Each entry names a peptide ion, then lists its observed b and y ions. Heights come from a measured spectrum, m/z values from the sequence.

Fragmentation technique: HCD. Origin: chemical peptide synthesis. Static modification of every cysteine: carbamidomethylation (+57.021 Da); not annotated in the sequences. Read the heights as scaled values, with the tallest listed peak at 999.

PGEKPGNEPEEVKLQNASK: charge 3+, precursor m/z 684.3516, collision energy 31
  147.113:115 y(1)
  155.081:153 b(2)
  234.145:152 y(2)
  284.124:379 b(3)
  305.182:55 y(3)
  394.735:84 y(7)++
  405.193:101 b(8)++
  412.219:270 b(4)
  419.225:84 y(4)
  444.269:111 y(8)++
  453.719:96 b(9)++
  508.790:38 y(9)++
  518.241:88 b(10)++
  547.283:101 y(5)
  573.312:36 y(10)++
  582.762:138 b(11)++
  621.838:365 y(11)++
  632.296:95 b(12)++
  660.367:271 y(6)
  680.336:53 b(7)
  696.344:78 b(13)++
  743.381:28 y(13)++
  752.886:59 b(14)++
  771.892:94 y(14)++
  788.462:218 y(7)
  809.379:245 b(8)
  820.418:999 y(15)++
  873.936:53 b(16)++
  884.465:98 y(16)++
  887.531:88 y(8)
  909.455:73 b(17)++
  952.971:43 b(18)++
  977.497:112 y(18)++
  1016.573:81 y(9)
  1035.474:54 b(10)
  1145.616:36 y(10)
  1164.517:85 b(11)
  1242.669:171 y(11)
  1263.585:81 b(12)

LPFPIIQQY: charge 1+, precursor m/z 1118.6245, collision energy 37
  182.081:78 y(1)
  211.144:999 b(2)
  310.140:60 y(2)
  358.213:256 b(3)
  438.198:20 y(3)
  455.265:385 b(4)
  551.282:5 y(4)
  568.349:116 b(5)
  681.433:18 b(6)
  761.419:21 y(6)
  809.492:6 b(7)
  908.488:2 y(7)

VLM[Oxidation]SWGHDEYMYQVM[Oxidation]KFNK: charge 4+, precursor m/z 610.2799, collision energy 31
  147.113:421 y(1)
  213.160:999 b(2)
  261.156:543 y(2)
  342.181:102 y(5)++
  360.195:66 b(3)
  391.715:260 y(6)++
  408.224:315 y(3)
  447.227:252 b(4)
  455.744:83 y(7)++
  536.232:89 b(9)++
  536.319:245 y(4)
  583.597:74 y(13)+++
  683.354:795 y(5)
  693.641:395 y(16)+++
  742.653:773 y(17)+++
  780.348:260 y(18)+++
  782.423:853 y(6)
  903.403:410 y(14)++
  910.482:545 y(7)
  996.443:310 y(15)++
  1039.959:365 y(16)++
  1073.545:474 y(8)